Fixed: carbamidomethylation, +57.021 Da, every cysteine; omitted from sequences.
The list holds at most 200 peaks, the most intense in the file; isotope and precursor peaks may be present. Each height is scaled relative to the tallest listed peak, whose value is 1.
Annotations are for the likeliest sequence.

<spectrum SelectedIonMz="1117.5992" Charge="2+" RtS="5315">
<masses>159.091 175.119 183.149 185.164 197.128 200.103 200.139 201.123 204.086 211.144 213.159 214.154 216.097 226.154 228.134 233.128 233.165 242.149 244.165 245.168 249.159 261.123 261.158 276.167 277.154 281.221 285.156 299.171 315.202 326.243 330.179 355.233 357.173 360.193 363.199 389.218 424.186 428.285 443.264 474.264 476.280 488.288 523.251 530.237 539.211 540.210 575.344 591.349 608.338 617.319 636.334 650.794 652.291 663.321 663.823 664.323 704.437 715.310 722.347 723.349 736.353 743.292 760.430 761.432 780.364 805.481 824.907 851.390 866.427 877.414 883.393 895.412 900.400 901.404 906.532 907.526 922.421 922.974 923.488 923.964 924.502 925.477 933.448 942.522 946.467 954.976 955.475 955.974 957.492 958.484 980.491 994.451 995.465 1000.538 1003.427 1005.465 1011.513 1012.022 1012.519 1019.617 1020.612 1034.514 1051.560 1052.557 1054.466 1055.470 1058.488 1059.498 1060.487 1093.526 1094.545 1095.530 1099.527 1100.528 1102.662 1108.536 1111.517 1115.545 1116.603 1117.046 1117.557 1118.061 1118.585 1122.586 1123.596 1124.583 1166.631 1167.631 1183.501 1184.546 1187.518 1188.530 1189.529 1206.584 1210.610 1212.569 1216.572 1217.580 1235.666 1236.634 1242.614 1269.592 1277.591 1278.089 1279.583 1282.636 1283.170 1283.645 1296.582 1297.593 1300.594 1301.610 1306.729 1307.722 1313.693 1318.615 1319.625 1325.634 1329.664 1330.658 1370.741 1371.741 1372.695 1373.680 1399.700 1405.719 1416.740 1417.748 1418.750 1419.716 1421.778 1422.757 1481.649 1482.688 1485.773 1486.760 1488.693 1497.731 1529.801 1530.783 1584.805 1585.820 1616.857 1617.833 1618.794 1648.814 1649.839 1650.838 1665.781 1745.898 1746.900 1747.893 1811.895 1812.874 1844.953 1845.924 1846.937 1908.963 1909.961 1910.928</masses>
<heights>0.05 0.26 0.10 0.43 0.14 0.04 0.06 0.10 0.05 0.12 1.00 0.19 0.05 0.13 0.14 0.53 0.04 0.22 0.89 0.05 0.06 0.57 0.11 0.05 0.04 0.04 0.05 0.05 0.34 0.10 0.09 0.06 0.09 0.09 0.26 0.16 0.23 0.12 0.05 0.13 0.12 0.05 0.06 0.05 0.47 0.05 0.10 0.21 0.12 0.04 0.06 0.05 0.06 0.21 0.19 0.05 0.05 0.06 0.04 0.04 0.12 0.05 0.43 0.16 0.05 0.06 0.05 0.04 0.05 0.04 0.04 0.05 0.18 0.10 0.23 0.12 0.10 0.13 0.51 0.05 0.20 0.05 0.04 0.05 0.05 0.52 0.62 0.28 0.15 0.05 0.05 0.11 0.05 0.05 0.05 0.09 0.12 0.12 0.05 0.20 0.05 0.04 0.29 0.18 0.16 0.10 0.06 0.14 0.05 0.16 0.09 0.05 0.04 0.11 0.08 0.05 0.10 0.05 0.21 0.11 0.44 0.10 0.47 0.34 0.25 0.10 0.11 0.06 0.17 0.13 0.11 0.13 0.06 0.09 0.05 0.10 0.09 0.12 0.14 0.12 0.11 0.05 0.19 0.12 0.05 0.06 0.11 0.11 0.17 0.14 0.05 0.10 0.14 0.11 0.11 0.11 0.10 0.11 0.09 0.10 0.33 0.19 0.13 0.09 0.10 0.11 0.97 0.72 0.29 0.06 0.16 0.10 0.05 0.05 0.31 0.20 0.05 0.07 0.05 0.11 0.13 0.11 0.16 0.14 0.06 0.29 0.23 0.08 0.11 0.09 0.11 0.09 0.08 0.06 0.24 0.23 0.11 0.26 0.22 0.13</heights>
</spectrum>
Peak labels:
185.164  a2
213.159  b2
226.154  y2-H2O
244.165  y2
245.168  y2 13C
315.202  y3
326.243  b3
424.186  int(PYY)
428.285  y4
539.211  int(PYYD)
540.210  int(PYYD) 13C
591.349  y5
704.437  y6
805.481  y7
824.907  y14++
906.532  y8
922.974  y16-CH4SO++
946.467  y16-NH3++
954.976  y16++
955.475  y16++ 13C
955.974  y16++ 13C2
1011.513  y17++
1012.022  y17++ 13C
1012.519  y17++ 13C2
1019.617  y9
1020.612  y9 13C
1166.631  y10
1167.631  y10 13C
1313.693  y11
1370.741  y12
1371.741  y12 13C
1485.773  y13
1530.783  b13
1648.814  y14
1747.893  y15-CH4SO
1811.895  y15
1844.953  y16-CH4SO
1908.963  y16
1909.961  y16 13C
Candidates, best first:
  VLLPYYDGFM[Oxidation]LTTLYLAPK, 99%
Mods: oxidation on M10
Elemental formula: C109H164N20O28S
Monoisotopic mass: 2233.1745 Da
Precursor mass error: +4.2 ppm
Intensity explained: 31%
Cleavages seen: 16 of 18
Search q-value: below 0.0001
Species: Nasonia vitripennis
Residues whose order the peaks leave open: V1-L2, P18-K19

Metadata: Species: Nasonia vitripennis. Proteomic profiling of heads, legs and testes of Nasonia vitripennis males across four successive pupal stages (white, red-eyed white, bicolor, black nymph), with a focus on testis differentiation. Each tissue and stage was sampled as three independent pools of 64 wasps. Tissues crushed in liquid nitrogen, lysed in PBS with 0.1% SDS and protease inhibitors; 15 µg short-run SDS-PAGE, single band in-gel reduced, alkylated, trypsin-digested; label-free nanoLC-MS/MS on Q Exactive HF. Proteins were proteolysed with trypsin. Mass spectrometer: Q Exactive HF.